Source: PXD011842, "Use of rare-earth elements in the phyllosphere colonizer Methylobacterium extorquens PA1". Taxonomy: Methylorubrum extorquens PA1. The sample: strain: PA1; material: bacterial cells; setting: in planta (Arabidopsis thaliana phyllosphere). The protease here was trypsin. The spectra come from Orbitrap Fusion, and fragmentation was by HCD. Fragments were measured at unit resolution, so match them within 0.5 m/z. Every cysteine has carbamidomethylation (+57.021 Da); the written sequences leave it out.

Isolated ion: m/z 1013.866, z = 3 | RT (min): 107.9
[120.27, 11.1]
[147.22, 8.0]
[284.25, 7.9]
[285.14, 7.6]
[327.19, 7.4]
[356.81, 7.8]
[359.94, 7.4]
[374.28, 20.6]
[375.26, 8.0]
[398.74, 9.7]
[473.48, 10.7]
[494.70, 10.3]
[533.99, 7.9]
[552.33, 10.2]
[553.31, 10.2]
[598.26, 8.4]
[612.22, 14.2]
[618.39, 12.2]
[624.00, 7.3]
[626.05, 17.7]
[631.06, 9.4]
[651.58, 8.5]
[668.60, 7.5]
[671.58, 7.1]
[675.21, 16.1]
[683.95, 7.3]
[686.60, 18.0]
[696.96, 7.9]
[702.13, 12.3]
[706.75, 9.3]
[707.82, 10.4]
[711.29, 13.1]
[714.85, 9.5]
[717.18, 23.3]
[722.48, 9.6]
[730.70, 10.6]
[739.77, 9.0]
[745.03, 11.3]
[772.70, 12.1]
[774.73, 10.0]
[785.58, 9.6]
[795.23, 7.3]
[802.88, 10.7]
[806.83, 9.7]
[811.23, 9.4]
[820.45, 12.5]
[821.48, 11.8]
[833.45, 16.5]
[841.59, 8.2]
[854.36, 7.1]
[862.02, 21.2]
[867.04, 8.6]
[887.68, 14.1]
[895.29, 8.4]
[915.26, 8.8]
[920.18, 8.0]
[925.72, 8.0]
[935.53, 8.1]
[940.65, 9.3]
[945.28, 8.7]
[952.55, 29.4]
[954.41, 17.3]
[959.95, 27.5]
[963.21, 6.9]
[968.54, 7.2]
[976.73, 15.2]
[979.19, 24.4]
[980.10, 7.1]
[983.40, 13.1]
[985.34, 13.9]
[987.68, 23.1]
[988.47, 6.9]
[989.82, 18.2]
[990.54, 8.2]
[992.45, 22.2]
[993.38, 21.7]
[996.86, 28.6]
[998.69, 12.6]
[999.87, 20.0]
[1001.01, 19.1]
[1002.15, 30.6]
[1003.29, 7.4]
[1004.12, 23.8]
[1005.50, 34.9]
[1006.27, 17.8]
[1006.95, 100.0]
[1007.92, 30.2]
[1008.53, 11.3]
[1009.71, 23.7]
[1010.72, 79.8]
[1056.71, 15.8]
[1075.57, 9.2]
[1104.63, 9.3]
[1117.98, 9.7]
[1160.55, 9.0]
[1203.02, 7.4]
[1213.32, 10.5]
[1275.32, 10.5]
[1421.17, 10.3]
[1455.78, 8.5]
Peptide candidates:
* GVQAIHDVPADFVAAQIDSVFSDLAVGAVK	0.99
Chemical formula: C137H215N35O43; Explained intensity: 18%; Bonds covered: 9 of 29; Source protein: hydroxymethylpyrimidine kinase (thiD, A0A2N9AJC6); Residues: 47-76; Taxon: Methylorubrum extorquens; Neutral mass: 3038.576 Da
Peak assignments: 147.22 y1, 374.28 y4, 473.48 y5, 1006.95 y10, 1160.55 y23²⁺, 820.45 b8, 552.33 b11²⁺, 626.05 b12²⁺, 867.04 b17²⁺, 841.59 y9-H2O, 1275.32 b25-H2O²⁺, 120.27 imm(F), 1007.92 y10+i